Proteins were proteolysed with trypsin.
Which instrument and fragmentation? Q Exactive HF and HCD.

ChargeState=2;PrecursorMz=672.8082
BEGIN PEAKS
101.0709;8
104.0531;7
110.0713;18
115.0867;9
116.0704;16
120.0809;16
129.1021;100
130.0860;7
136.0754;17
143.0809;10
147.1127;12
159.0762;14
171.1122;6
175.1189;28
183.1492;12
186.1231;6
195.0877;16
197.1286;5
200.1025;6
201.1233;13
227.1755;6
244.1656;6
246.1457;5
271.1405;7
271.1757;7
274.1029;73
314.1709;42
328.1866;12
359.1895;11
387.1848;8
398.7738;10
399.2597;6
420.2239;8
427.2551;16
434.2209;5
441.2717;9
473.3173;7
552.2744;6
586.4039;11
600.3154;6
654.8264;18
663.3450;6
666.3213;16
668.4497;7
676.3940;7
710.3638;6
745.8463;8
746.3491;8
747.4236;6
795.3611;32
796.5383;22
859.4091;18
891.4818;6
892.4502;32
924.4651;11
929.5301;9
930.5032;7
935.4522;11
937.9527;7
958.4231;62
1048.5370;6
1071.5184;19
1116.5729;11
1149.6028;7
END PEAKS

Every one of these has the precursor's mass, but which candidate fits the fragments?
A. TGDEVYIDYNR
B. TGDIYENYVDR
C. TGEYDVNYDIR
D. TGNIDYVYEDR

Answer: B
Count of matched b and y ions: 4 for A, 9 for B, 2 for C and 2 for D.

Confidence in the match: 99%
Fragment assignments:
| m/z | ion |
|---|---|
| 136.0754 | imm(Y) |
| 159.0762 | b2 |
| 175.1189 | y1 |
| 274.1029 | b3 |
| 359.1895 | a4 |
| 387.1848 | b4 |
| 552.2744 | y4 |
| 666.3213 | y5 |
| 795.3611 | y6 |
| 958.4231 | y7 |
| 1071.5184 | y8 |